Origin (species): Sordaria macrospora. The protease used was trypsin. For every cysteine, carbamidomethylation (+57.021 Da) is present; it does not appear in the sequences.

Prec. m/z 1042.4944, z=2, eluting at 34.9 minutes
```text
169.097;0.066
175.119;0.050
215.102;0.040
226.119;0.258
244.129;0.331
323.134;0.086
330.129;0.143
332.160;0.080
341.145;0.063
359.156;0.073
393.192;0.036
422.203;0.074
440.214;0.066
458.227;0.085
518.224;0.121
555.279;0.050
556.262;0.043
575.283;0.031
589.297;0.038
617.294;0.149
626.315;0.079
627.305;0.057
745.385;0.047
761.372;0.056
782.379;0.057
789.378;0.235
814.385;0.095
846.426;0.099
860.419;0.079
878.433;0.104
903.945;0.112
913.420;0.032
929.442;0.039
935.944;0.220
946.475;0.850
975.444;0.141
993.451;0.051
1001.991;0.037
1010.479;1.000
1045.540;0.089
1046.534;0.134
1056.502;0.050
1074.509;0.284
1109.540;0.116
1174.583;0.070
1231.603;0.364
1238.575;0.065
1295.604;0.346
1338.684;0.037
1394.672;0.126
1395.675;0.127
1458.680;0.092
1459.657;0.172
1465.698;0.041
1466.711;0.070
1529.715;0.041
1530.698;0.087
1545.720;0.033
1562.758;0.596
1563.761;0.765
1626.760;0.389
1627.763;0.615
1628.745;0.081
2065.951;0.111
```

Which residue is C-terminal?
Arginine, i.e. R.

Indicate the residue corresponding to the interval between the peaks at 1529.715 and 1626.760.
The residue matching the gap of 97.045 is proline (P), residue mass 97.053.

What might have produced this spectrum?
{"VDDKPAYGEVPGTQAYAM[+15.9949]R": "near certain, 99%"}

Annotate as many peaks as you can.
175.119 (y1), 393.192 (y3), 556.262 (y4), 913.420 (y8), 1010.479 (y9), 1109.540 (y10), 1238.575 (y11), 1295.604 (y12), 1458.680 (y13), 1529.715 (y14), 1626.760 (y15), 215.102 (b2), 330.129 (b3), 458.227 (b4), 555.279 (b5), 626.315 (b6), 789.378 (b7), 975.444 (b9), 1074.509 (b10), 946.475 (y9-64), 993.451 (y9-17), 1045.540 (y10-64), 1174.583 (y11-64), 1231.603 (y12-64), 1394.672 (y13-64), 1562.758 (y15-64), 440.214 (b4-18), 1056.502 (b10-18), 332.160 (internal PAY), 359.156 (internal DDK), 518.224 (internal PAYGE), 617.294 (internal PAYGEV), 1395.675 (y13-64 M+1), 1563.761 (y15-64 M+1), 1627.763 (y15 M+1)

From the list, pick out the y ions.
y1, y3, y4, y8, y9, y10, y11, y12, y13, y14 and y15.

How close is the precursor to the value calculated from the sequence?
The error is +3.0 ppm, given a calculated m/z of 1042.4913.

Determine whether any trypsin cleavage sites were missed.
Zero missed sites.